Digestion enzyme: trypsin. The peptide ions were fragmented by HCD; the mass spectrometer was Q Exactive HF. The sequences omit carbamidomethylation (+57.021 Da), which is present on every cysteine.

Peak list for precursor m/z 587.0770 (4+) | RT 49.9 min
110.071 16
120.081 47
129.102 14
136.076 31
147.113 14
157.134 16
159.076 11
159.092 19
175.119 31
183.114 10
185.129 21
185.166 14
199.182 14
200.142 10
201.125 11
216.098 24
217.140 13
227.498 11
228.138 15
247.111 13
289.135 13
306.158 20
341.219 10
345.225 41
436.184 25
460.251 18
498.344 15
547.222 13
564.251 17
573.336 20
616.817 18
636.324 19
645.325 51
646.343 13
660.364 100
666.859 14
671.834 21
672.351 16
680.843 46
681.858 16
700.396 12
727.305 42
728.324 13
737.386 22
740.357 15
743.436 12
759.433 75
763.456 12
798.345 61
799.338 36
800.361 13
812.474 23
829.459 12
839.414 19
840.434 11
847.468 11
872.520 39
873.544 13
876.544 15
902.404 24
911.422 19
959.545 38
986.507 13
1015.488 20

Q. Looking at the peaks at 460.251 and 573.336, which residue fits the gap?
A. The gap equals 113.085 and corresponds to leucine or isoleucine (L/I), which has a residue mass of 113.084.

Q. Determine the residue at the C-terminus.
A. Arginine, R.

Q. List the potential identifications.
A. HPKPEVLGTSADGALLVSLDGLR, high, 99%

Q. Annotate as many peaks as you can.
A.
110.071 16 imm H
120.081 47 ?
129.102 14 ?
136.076 31 ?
147.113 14 ?
157.134 16 ?
159.076 11 ?
159.092 19 ?
175.119 31 y1+
183.114 10 ?
185.129 21 ?
185.166 14 ?
199.182 14 ?
200.142 10 ?
201.125 11 ?
216.098 24 ?
217.140 13 ?
227.498 11 ?
228.138 15 ?
247.111 13 ?
289.135 13 ?
306.158 20 ?
341.219 10 ?
345.225 41 y3+
436.184 25 ?
460.251 18 y4+
498.344 15 ?
547.222 13 ?
564.251 17 ?
573.336 20 y5+
616.817 18 b12++
636.324 19 b13-H2O++
645.325 51 b13++
646.343 13 ?
660.364 100 y6+
666.859 14 ?
671.834 21 b14-H2O++
672.351 16 ?
680.843 46 b14++
681.858 16 ?
700.396 12 ?
727.305 42 ?
728.324 13 ?
737.386 22 b15++
740.357 15 ?
743.436 12 ?
759.433 75 y7+
763.456 12 ?
798.345 61 ?
799.338 36 ?
800.361 13 ?
812.474 23 ?
829.459 12 y17++
839.414 19 ?
840.434 11 ?
847.468 11 ?
872.520 39 y8+
873.544 13 ?
876.544 15 ?
902.404 24 ?
911.422 19 ?
959.545 38 b9+
986.507 13 ?
1015.488 20 ?
Another precursor seems to contribute: LALTTAEFLAYQCEK/3 at m/z 586.63, with y1+ 147.113, b2+ 185.129, y3+ 436.184, y5+ 727.305, y6+ 798.345, y7+ 911.422